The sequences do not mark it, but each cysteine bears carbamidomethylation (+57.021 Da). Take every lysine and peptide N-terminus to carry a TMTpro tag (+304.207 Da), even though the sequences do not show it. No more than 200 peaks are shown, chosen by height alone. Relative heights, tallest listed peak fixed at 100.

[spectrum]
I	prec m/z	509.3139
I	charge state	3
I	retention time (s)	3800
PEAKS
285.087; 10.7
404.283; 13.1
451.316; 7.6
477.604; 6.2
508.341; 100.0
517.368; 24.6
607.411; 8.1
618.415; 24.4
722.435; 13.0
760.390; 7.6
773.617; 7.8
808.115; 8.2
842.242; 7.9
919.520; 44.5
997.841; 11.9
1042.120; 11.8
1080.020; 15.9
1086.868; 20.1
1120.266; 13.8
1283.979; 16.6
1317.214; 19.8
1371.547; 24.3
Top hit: VLTWDVGK - firm
Chemical formula: C59[13C]14H118N12[15N]4O18 | Bond coverage: 6 of 7 | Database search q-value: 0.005 | Protein: AP-3 complex subunit mu-1 (AP3M1, Q9Y2T2) | Species: Homo sapiens | Neutral mass: 1524.920 Da
Assigned peaks: 451.32 y1, 607.41 y3, 722.44 y4, 404.28 b1, 517.37 b2, 618.42 b3, 919.52 b5

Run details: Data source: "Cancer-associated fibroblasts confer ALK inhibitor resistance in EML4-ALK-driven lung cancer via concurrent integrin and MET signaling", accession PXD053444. The material is from Homo sapiens. Conditions of this sample: run type: fraction series; extract: whole proteome (no phospho-enrichment); tmt channels: vehicle (DMSO) or ALK inhibitor (AL1), monoculture or coculture with fibroblasts, 4 replicates each; fraction: 24. Enzymatic digestion was performed using trypsin. Acquisition was done on Q Exactive.